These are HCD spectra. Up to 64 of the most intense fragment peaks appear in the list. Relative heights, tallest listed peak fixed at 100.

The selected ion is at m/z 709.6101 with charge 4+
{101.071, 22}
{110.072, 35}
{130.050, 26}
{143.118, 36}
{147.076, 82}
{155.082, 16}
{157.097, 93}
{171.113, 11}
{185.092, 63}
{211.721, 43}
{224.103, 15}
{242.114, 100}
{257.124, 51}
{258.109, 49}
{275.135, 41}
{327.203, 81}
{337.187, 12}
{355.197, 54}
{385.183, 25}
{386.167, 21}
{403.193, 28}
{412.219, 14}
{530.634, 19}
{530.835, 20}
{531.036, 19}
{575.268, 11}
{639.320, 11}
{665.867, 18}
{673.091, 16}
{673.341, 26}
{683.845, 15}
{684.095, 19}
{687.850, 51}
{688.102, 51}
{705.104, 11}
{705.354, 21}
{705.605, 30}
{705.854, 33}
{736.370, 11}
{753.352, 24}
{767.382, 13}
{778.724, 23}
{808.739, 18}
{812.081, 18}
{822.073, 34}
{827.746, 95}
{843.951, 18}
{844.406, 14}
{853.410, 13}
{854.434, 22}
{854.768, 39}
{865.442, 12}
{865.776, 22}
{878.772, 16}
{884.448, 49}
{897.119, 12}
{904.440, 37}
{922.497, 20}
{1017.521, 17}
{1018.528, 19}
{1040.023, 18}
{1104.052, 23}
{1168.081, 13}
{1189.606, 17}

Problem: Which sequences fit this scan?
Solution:
- SPGLGGGEGGSHGVIQDLSILHQHVQQQ [0.99]

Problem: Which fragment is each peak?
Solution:
101.07 imm(Q)
110.07 imm(H)
130.05 y1-17
143.12 int GL-28
147.08 y1
155.08 int PG
157.10 a2
171.11 int GL
185.09 b2
224.10 b3-18
242.11 b3
257.12 y2-18
258.11 y2-17
275.14 y2
327.20 a4
337.19 b4-18
355.20 b4
385.18 y3-18
386.17 y3-17
403.19 y3
412.22 b5
575.27 b14(2+)
639.32 y5
665.87 y11(2+)
687.85 y27(4+)
688.10 y27(4+) 13C
705.10 p-18(4+)
705.35 p-17(4+)
705.61 p-17(4+) 13C
705.85 p-17(4+) 13C2
753.35 b17(2+)
767.38 y6
778.72 b24(3+)
808.74 y23(3+)
827.75 y24(3+)
843.95 y14(2+)
844.41 b19-18(2+)
853.41 b19(2+)
854.43 b26(3+)
854.77 b26(3+) 13C
865.44 y25(3+)
865.78 y25(3+) 13C
884.45 y26(3+)
897.12 b27(3+)
904.44 y7
1017.52 y8
1018.53 y8 13C